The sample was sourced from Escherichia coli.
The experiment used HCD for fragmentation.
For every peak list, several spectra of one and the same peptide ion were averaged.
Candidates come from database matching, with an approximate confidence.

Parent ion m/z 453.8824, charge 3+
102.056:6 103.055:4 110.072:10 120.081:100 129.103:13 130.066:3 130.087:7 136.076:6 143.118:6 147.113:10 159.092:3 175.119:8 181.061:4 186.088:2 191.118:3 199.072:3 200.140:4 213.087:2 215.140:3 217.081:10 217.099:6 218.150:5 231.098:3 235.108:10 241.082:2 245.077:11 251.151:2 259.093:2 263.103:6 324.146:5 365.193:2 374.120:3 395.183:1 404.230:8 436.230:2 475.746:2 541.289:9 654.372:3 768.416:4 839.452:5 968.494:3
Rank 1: FDEEANIHWAK [99%]
Modified residues: none
Protein match: Polyphosphate kinase (ppk, P0A7B1)
Protein positions: 406-416
Stretches of unproven order: F1-D2
Fragment matches: imm(E) 102.056, imm(H) 110.072, imm(F) 120.081, y1-H2O 129.103, y1-NH3 130.087, y1 147.113, imm(W) 159.092, AN internal 186.088, y2-H2O 200.140, DE-CO internal 217.081, y2 218.150, EE-CO internal 231.098, a2 235.108, EE-H2O internal 241.082, DE internal 245.077, IH internal 251.151, EE internal 259.093, b2 263.103, HW internal 324.146, NIH internal 365.193, DEE internal 374.120, HWA internal 395.183, y3 404.230, ANIH internal 436.230, y8-H2O 2+ 475.746, y4 541.289, y5 654.372, y6 768.416, y7 839.452, y8 968.494